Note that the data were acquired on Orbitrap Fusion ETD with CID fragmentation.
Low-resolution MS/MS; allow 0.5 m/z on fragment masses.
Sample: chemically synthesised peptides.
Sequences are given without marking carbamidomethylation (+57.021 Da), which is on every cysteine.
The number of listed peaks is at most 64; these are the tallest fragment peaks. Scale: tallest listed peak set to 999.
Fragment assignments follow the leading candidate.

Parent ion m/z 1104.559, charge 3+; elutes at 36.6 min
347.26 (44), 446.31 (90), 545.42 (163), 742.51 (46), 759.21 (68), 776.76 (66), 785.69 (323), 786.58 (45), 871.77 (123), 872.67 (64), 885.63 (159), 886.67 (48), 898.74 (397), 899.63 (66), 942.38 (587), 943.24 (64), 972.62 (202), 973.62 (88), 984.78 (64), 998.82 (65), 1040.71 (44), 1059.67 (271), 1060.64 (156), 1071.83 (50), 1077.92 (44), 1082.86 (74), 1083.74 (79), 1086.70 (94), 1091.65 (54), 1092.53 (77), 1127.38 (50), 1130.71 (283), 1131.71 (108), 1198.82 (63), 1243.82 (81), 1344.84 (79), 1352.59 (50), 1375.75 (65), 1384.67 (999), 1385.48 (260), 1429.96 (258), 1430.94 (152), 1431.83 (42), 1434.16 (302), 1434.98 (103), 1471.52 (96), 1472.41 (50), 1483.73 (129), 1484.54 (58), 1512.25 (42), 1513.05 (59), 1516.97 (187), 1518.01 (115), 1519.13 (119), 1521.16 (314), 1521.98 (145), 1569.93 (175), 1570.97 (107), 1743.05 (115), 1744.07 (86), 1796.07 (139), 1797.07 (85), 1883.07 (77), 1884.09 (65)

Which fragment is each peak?
b3 = 347.26, b4 = 446.31, b5 = 545.42, y6 = 742.51, b14++ = 759.21, y14++ = 785.69, y7 or b16++ = 871.77, y16++ = 898.74, y17++ = 942.38, y8 = 972.62, y8 isotope = 973.62, b18++ = 984.78, y18++ = 998.82, y9 = 1059.67, y9 isotope = 1060.64, b20-H2O++ = 1082.86, b20++ = 1091.65, b21++ = 1127.38, y10 = 1130.71, y10 isotope = 1131.71, y11 = 1243.82, y12 = 1344.84, y25++ = 1384.67, b13 = 1429.96, b13 isotope = 1430.94, y26++ = 1434.16, b27++ = 1471.52, y27++ = 1483.73, b14 = 1516.97, b14 isotope = 1518.01, y28++ = 1519.13, b28++ = 1521.16, y14 = 1569.93, y14 isotope = 1570.97, b16 = 1743.05, b16 isotope = 1744.07, y16 = 1796.07, y16 isotope = 1797.07, y17 = 1883.07, y17 isotope = 1884.09

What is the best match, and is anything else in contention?
M(+15.99)QAVVPLNKM(+15.99)TAISPEPQTLASTEQNEVPR (prob. 98%)

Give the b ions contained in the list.
b3, b4, b5, b13, b14, b16, b18, b20, b21, b27 and b28.

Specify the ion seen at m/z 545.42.
mz=545.42; ion=b5; description=the first 5 residues (MQAVV), charge 1+

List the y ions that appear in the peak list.
y6, y8, y9, y10, y11, y12, y14, y16, y17, y18, y25, y26, y27 and y28.

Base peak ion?
m/z 1384.67, ion y25++, the last 25 residues (PLNKMTAISPEPQTLASTEQNEVPR), charge 2+.